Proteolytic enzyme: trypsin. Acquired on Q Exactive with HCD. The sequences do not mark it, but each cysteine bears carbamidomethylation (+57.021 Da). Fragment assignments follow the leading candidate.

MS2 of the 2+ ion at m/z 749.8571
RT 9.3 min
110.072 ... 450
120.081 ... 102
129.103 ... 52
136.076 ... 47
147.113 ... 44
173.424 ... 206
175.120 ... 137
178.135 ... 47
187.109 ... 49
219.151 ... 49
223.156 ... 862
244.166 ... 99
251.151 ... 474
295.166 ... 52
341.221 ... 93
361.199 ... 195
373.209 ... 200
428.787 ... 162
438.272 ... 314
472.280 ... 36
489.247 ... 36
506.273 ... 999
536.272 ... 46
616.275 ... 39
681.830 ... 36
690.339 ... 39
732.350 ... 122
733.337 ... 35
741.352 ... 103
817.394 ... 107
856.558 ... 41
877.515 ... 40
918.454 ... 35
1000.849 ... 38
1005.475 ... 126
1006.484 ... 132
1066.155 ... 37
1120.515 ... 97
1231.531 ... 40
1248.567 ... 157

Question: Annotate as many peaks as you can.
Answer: {"y1": 175.12, "y7": 817.39, "y8": 918.45, "y9": 1005.48, "y10": 1120.52, "y11": 1248.57, "b2": 251.15, "y11-NH3": 1231.53, "y11-NH3 2+": 616.28, "b3-H2O": 361.20, "a2": 223.16, "prec-NH3 2+": 741.35, "H immonium": 110.07, "F immonium": 120.08, "y9 isotope": 1006.48}

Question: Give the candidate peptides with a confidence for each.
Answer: HIQDSTGHEFATR
Match probability: 99%